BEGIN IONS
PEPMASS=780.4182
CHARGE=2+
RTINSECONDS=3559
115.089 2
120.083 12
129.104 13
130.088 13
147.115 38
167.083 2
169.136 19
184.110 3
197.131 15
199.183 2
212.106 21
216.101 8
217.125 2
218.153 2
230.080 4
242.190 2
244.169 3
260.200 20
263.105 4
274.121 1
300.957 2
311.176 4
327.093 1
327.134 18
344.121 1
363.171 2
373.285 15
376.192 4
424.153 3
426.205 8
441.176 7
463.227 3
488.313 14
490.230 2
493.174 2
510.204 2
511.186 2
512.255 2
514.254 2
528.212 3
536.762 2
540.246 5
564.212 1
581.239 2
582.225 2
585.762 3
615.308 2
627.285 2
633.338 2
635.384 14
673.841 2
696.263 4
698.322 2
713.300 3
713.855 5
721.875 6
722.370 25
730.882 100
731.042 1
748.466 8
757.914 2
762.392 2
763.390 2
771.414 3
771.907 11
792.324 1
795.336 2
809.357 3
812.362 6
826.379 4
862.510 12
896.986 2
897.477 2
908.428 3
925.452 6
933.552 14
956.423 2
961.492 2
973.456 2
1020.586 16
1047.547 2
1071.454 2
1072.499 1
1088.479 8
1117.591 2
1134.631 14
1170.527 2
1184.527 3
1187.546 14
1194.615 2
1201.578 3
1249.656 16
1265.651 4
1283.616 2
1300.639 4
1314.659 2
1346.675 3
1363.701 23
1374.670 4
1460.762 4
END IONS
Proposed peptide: VPNDNSANLFDLIK
Estimated probability: 0.99
Lower-ranked matches: none in contention
Cleavages seen: 13 of 13
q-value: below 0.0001
Protein: PTS system mannose-specific EIIAB component (KII88_09040, A0AB35G189)
Protein positions: 298-311
Species: Leuconostoc gelidum
Neutral mass: 1558.822 Da
Order taken from the database: none
Interpreted peaks:
y13^2+ 730.88
y1 147.12
y13-17^2+ 722.37
y12 1363.70
int. PN 212.11
y2 260.20
a2 169.14
int. PND 327.13
y11 1249.66
y9 1020.59
y3 373.29
b2 197.13
y10 1134.63
b11 1187.55
y4 488.31
y8 933.55
y5 635.38
y1-17 130.09
y1-18 129.10
imm F 120.08
y7 862.51
p-17^2+ 771.91
y6 748.47
b4 426.21
int. PNDN 441.18
b9 925.45
b8 812.36
y13-18^2+ 721.88
b5 540.25
int. LFD 376.19
int. FD 263.11
b3 311.18
int. ND 230.08
y13 1460.76
b12 1300.64
int. PN-28 184.11
p-18^2+ 771.41
int. PNDNS 528.21
b9-17 908.43
y12-17 1346.68
b11-17 1170.53
b6 627.29
y10-17 1117.59
b8-17 795.34
b7 698.32
b12-17 1283.62
y2-18 242.19
y12-17^2+ 673.84
a5 512.26
int. NDN 344.12

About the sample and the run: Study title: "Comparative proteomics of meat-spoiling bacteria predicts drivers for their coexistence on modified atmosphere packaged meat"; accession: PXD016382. Protein digestion was performed with trypsin. Note that the data were acquired on Q Exactive HF-X with HCD fragmentation.